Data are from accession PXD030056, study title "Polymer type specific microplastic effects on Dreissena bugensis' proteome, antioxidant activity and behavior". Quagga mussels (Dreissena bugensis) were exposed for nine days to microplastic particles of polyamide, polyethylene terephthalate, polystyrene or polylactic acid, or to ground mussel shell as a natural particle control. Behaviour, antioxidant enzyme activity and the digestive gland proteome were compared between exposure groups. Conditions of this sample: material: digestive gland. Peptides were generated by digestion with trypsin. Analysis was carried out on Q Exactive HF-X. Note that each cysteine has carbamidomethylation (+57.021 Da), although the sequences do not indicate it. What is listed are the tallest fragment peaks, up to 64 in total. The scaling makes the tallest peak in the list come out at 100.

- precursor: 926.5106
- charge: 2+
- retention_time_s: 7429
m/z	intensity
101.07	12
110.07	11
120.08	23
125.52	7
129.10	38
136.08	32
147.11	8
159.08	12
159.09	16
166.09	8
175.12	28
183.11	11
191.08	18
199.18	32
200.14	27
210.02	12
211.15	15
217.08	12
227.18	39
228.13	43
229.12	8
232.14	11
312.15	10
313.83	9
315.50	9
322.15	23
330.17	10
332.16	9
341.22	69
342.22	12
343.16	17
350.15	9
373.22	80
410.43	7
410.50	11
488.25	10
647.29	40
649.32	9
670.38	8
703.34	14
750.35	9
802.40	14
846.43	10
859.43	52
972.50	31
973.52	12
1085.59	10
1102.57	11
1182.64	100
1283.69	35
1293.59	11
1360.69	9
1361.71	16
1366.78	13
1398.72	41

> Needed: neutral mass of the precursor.
1851.007 Da, where the mass equals 2 times (m/z − 1.00728).

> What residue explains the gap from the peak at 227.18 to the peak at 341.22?
Delta = 114.04; match: asparagine (N) (residue mass 114.04).

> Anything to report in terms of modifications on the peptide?
No modification to report.

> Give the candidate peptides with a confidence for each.
ILNIDTPIIGVNTDPTR
How sure: confident, 99%
Other possibilities: none found

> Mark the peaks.
- y1, 175.12
- y3, 373.22
- y4, 488.25
- y6, 703.34
- y7, 802.40
- y8, 859.43
- y9, 972.50
- y10, 1085.59
- y11, 1182.64
- y12, 1283.69
- y13, 1398.72
- b2, 227.18
- b3, 341.22
- b6, 670.38
- a2, 199.18
- internal LN-CO, 200.14
- internal PI, 211.15
- internal DT, 217.08
- internal LN, 228.13
- internal ID, 229.12
- internal NID, 343.16

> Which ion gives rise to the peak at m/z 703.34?
What appears at m/z 703.34 is y6, namely the last 6 residues (NTDPTR), charge 1+.

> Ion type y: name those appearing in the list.
y1, y3, y4, y6, y7, y8, y9, y10, y11, y12 and y13.

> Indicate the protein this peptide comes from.
NAD kinase 2, mitochondrial (DPMN_083761, A0A9D3YCL3, Dreissena polymorpha), residues 151 to 167.

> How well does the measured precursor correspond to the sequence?
The deviation from the calculated m/z of 926.5124 is -1.9 ppm.